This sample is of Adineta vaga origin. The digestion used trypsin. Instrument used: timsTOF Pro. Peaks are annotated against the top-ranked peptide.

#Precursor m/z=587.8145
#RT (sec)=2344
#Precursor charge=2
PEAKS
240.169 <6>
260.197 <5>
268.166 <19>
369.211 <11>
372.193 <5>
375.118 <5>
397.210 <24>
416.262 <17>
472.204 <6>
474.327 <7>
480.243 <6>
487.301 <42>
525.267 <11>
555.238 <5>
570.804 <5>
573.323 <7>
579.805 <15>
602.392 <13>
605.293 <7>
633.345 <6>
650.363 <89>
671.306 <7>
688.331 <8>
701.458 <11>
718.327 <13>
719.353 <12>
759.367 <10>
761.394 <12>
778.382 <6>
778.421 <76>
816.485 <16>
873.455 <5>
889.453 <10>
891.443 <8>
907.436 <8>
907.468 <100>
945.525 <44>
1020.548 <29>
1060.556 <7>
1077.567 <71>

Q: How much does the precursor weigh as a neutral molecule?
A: Computed: 1173.614 Da. Method: (m/z − 1.00728) × 2.

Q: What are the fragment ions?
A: 240.169 a3, 268.166 b3, 369.211 a4, 397.210 b4, 416.262 y3, 487.301 y4, 525.267 b5, 650.363 y5, 671.306 b6-NH3, 688.331 b6, 759.367 b7, 761.394 y6-NH3, 778.421 y6, 889.453 y7-H2O, 907.468 y7, 1020.548 y8, 1077.567 y9

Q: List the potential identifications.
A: PGIEQYAIQR (0.99)

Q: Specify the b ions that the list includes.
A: b3, b4, b5, b6 and b7.